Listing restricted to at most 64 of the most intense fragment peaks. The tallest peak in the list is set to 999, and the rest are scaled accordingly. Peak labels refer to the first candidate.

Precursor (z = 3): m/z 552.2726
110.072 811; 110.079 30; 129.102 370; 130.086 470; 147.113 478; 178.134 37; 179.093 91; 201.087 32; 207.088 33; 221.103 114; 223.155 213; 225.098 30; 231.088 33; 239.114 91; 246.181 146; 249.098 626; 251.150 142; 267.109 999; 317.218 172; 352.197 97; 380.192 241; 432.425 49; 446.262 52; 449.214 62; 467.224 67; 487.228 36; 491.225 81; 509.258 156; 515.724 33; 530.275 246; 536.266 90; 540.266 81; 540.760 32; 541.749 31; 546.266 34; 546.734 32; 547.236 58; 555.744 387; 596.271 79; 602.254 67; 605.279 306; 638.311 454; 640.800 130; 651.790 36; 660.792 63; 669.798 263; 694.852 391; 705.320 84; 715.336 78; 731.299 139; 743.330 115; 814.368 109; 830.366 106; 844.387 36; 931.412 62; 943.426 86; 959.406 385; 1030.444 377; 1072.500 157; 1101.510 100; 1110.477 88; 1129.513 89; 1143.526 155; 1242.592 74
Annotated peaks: 147.113 y1 | 246.181 y2 | 317.218 y3 | 446.262 y4 | 530.275 y9++ | 638.311 y11++ | 694.852 y12++ | 509.258 y13+++ | 267.109 b2 | 380.192 b3 | 467.224 b4 | 596.271 b5 | 491.225 b8++ | 1110.477 b9 | 555.744 b9++ | 605.279 b10++ | 669.798 b11++ | 705.320 b12++ | 129.102 y1-H2O | 130.086 y1-NH3 | 249.098 b2-H2O | 449.214 b4-H2O | 546.734 b9-H2O++ | 547.236 b9-NH3++ | 660.792 b11-H2O++ | 239.114 a2 | 352.197 a3 | 546.266 precursor-H2O+++ | 201.087 internal-EA | 223.155 internal-HI-CO | 251.150 internal-HI | 487.228 internal-SENR | 110.072 immonium H
Leading candidate: [Acetyl]-SHISENRDEVEAVK
Probability correct: 99%
Molecular formula: C68H111N21O27; Theoretical neutral mass: 1653.7958 Da; Bonds covered: 11 of 13; Source protein: Guanine deaminase (GDA, Q9Y2T3); Residues: 239-252

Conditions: Organism(s): Homo sapiens. The peptide ions were fragmented by HCD.